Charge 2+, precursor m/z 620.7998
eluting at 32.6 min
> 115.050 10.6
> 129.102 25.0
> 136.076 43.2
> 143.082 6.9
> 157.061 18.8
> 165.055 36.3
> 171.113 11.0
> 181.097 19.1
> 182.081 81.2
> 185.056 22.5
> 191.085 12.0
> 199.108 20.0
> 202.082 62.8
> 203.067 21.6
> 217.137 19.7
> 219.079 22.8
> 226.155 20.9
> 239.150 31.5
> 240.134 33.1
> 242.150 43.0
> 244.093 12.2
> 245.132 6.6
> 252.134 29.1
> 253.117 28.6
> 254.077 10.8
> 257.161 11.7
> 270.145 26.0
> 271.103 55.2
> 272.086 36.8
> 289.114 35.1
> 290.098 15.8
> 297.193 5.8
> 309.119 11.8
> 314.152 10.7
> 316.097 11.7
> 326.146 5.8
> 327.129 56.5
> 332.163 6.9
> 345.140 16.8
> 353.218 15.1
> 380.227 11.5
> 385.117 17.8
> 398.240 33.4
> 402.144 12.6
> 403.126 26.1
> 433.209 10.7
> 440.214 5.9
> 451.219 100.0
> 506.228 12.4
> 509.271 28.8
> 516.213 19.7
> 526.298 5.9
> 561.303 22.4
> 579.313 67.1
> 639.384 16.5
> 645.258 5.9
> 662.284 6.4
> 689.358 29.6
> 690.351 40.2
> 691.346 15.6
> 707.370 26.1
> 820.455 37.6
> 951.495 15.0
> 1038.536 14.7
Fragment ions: 182.081 is y1 +Y; 253.117 is y2 +A; 451.219 is y4 +PT; 579.313 is y5 +K; 707.370 is y6 +Q; 820.455 is y7 +L; 951.495 is y8 +M; 1038.536 is y9 +S; 203.067 is b2 +SN(deam); 290.098 is b3 +S; 662.284 is b6 +MLQ; 433.209 is y4-H2O; 561.303 is y5-H2O; 689.358 is y6-H2O; 690.351 is y6-NH3; 185.056 is b2-H2O; 272.086 is b3-H2O; 403.126 is b4-H2O; 516.213 is b5-H2O; 645.258 is b6-NH3; 171.113 is internal PT-CO; 181.097 is internal PT-H2O; 191.085 is internal SM-CO; 199.108 is internal PT; 217.137 is internal ML-CO; 219.079 is internal SM; 226.155 is internal KP; 242.150 is internal LQ; 245.132 is internal ML; 252.134 is internal PTA-H2O; 257.161 is internal QK; 270.145 is internal PTA; 314.152 is internal SML-H2O; 332.163 is internal SML; 398.240 is internal KPTA; 136.076 is imm. Y
Sequence: SN(deam)SMLQKPTAY
Probability correct: 0.95
PTMs: deamidation on N2
Formula: C53H85N13O19S
Precursor error: +3.6 ppm
Cleavages seen: 8 of 10
Residues the ladder does not order: S1-N2, P8-T9

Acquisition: Sample origin: Homo sapiens. Fragmentation = HCD.